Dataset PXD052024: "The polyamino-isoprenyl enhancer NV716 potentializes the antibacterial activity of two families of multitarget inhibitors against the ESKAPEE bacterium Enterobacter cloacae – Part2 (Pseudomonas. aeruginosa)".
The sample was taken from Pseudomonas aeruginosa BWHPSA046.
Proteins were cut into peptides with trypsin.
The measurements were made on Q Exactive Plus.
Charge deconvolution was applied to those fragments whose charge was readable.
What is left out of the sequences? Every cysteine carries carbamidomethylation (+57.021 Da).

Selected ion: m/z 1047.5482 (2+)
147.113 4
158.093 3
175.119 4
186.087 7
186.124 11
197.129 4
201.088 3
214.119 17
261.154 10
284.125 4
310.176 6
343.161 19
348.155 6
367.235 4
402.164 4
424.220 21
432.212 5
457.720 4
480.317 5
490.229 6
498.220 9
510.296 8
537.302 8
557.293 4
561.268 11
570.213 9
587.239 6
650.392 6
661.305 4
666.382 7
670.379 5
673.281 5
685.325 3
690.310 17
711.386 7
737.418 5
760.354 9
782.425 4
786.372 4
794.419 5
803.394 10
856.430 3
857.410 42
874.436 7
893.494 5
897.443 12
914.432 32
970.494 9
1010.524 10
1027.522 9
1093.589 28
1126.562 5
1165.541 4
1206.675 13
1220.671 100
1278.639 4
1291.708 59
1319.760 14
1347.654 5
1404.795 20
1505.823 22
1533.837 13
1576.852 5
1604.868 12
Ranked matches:
  NVEFAEIAPILCAGVTVYK (confident)
Modified residues: only the fixed ones | Formula: C96H152N22O28S | Calculated monoisotopic mass: 2093.0867 Da | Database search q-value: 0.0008 | Stretches of unproven order: N1-V2, P9-I10, G14-V15, T16-V17
Fragment annotation: y1 = 147.113; y2 = 310.176; y4 = 510.296; y6 = 666.382; y7 = 737.418; y8 = 897.443; y9 = 1010.524; y11 = 1220.671; y12 = 1291.708; y13 = 1404.795; y14 = 1533.837; y15 = 1604.868; b2 = 214.119; b3 = 343.161; b4 = 490.229; b5 = 561.268; b6 = 690.310; b7 = 803.394; b8 = 874.436; y15-NH3 2+ = 794.419; b6-NH3 = 673.281; b7-NH3 = 786.372; b8-H2O = 856.430; b8-NH3 = 857.410; a2 = 186.124; AE internal = 201.088; EFA internal = 348.155